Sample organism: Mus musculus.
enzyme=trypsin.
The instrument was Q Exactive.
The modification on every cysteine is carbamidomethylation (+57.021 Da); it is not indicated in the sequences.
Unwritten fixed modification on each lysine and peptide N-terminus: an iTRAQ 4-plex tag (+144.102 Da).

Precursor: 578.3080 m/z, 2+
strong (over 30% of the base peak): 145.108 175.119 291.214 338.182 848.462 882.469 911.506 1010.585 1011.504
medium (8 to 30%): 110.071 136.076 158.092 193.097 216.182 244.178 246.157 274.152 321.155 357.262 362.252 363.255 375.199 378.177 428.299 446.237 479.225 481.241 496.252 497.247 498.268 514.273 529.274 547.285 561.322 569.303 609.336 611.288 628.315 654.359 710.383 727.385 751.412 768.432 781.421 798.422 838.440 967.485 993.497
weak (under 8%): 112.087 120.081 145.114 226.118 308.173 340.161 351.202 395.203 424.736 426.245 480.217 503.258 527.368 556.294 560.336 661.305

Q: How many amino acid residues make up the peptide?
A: 9 residues long.

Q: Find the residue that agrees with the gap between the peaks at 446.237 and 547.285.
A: Gap 101.048: threonine (T), residue mass 101.048.

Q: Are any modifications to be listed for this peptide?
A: Modifications to report: none.

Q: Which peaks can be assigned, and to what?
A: 112.087 -> imm R-NH3 | 136.076 -> imm Y | 145.108 -> cleaved tag | 158.092 -> y1-NH3 | 175.119 -> y1 | 246.157 -> a1 | 274.152 -> b1 | 321.155 -> y2-NH3 | 338.182 -> y2 | 375.199 -> b2 | 378.177 -> y3-NH3 | 395.203 -> y3 | 446.237 -> b3 | 479.225 -> y4-NH3 | 496.252 -> y4 | 529.274 -> b4-H2O | 547.285 -> b4 | 569.303 -> prec-H2O++ | 609.336 -> y5 | 710.383 -> y6 | 781.421 -> y7 | 882.469 -> y8

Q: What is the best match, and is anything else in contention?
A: ETATLTGYR [0.99]